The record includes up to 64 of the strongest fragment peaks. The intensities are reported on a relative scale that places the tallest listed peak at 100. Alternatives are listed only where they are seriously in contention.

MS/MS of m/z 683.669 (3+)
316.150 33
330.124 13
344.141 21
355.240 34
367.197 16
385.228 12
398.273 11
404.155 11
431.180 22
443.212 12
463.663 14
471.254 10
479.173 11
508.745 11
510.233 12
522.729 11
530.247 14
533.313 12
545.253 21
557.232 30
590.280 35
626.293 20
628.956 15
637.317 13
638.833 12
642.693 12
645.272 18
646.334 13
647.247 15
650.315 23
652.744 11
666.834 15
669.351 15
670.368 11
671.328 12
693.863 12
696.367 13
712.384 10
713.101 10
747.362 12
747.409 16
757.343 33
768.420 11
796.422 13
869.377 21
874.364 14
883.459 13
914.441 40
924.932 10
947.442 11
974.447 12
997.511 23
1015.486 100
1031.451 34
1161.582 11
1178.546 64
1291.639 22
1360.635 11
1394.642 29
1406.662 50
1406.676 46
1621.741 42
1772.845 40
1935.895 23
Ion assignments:
533.313,y5
670.368,y6 +H
914.441,y8 +ED
1015.486,y9 +T
1178.546,y10 +Y
1291.639,y11 +L
1406.662,y12 +D
924.932,y16^2
1935.895,y17 +S
316.150,b3 +ISD
637.317,y11-18^2
344.141,int(DID)
443.212,int(DIDV)
Likeliest peptide: ISDIDVDLYTEDHGVMVK (almost certain)
Elemental formula: C89H141N21O32S | Explained intensity: 31% | Bond coverage: 10 of 17 | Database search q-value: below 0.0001 | Observed mass: 2047.985 Da | Order taken from the database: I4-V6, E11-D12, G14-K18

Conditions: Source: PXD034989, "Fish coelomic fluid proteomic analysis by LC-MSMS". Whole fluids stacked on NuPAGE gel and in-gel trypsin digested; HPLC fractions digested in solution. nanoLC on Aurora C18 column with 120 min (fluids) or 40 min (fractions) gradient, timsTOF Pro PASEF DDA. For digestion, trypsin was used. The data come from timsTOF Pro.